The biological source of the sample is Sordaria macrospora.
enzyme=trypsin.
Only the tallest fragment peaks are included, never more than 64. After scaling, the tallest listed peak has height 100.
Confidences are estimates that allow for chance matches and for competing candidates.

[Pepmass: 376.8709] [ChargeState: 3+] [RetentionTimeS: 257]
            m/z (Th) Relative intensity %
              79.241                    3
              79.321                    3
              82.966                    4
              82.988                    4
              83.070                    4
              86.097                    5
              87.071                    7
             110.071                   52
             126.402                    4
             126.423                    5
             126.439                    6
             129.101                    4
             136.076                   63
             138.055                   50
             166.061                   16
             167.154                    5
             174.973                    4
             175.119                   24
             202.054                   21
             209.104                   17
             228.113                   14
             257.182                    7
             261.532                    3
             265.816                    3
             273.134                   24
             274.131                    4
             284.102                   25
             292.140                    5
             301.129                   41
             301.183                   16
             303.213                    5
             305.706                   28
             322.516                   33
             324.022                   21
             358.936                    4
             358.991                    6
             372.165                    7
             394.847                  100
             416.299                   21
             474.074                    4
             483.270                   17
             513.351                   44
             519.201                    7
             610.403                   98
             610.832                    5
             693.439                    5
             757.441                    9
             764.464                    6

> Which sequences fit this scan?
  YHAM(ox)PPLKR: 99%

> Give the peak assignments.
86.10,Imm-L/I
110.07,Imm-H
136.08,Imm-Y
175.12,y1
209.10,HA internal
257.18,y4(2+)
273.13,a2
301.13,b2
303.21,y2
305.71,y5(2+)
322.52,y8(3+)
372.17,b3
416.30,y3
483.27,y8(2+)
513.35,y4
519.20,b4
610.40,y5
693.44,y6-64
757.44,y6